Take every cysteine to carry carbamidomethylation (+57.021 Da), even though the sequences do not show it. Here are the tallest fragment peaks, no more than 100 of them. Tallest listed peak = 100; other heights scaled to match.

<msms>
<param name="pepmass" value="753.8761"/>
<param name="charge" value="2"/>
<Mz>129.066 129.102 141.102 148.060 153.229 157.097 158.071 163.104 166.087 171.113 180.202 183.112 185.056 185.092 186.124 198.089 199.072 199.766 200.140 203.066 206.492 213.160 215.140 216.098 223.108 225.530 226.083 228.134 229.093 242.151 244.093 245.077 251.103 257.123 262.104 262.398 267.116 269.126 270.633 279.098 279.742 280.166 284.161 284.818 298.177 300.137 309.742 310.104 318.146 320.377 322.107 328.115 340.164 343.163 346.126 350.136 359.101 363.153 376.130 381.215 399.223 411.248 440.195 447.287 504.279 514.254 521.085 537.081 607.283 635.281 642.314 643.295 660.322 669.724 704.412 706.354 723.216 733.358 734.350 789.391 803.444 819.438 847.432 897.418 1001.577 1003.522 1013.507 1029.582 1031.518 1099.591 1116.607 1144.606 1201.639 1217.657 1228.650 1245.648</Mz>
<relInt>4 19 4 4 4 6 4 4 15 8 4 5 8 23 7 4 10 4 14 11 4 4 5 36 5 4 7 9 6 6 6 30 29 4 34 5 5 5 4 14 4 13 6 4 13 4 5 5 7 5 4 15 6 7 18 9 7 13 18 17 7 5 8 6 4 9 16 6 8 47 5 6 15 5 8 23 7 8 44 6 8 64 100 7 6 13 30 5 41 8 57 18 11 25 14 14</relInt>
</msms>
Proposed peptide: DYAERVLPSITNE (prob. 0.99)
Mods: none
Chemical formula: C65H103N17O24
Mass error: +1.0 ppm
Matched intensity: 58%
Cleavages seen: 9 of 12
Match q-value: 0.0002
From protein: Mitochondrial prohibitin complex protein 1 (phb-1, Q9BKU4)
Protein positions: 116-128
Organism: Caenorhabditis elegans
Specificity: one end was not made by the enzyme
Assignments:
148.060: y1
262.104: y2
363.153: y3
660.322: y6
1228.650: y11
279.098: b2
350.136: b3
635.281: b5
734.350: b6
847.432: b7
1031.518: b9
1144.606: b10
1245.648: b11
244.093: y2-H2O
245.077: y2-NH3
346.126: y3-NH3
642.314: y6-H2O
643.295: y6-NH3
1013.507: b9-H2O
251.103: a2
607.283: a5
706.354: a6
819.438: a7
1003.522: a9
1116.607: a10
1217.657: a11
280.166: internal LPS-H2O
298.177: internal LPS
399.223: internal PSIT

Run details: This one is from Caenorhabditis elegans. Sample conditions: strain: syp-4::ha(ie29); gfp::cosa-1(meIs8); genotype: HA-tagged SYP-4, GFP-tagged COSA-1; material: meiotic nuclei from germline; time: young adult (48 hours after L1); medium: peptone-enriched nematode growth medium with E. coli OP50; treatment: bait: anti-HA antibody (SYP-4::HA); extract: anti-HA immunoprecipitation, in-gel digestion. Peptides were produced with chymotrypsin as the protease.